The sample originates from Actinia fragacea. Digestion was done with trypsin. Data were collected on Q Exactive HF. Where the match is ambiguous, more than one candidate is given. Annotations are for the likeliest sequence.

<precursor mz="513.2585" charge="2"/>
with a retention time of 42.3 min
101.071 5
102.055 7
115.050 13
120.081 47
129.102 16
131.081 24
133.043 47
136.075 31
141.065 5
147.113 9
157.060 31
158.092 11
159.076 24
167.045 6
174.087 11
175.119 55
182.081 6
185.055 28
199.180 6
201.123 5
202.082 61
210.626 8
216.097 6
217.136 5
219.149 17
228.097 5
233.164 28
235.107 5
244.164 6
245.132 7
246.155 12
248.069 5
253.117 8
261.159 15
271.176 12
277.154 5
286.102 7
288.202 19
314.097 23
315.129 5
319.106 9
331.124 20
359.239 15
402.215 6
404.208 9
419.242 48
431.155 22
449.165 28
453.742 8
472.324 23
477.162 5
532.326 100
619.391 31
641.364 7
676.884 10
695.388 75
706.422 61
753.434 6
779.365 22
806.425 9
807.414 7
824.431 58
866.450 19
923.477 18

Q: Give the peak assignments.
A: immonium E 102.06 | immonium Y 136.08 | y1-NH3 158.09 | a2 174.09 | y1 175.12 | b2-NH3 185.06 | b2 202.08 | LM-CO internal 217.14 | LM internal 245.13 | y2-NH3 271.18 | YL internal 277.15 | y2 288.20 | b3-NH3 314.10 | b3 331.12 | y3-NH3 402.22 | y6-NH3²⁺ 404.21 | y3 419.24 | b4-NH3 477.16 | y4 532.33 | y5 695.39 | y6-H2O 806.43 | y6 824.43

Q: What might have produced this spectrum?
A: SNEYLMLR
Match probability: 99%

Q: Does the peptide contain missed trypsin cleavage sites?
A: No.

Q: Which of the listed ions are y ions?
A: y1, y2, y3, y4, y5 and y6.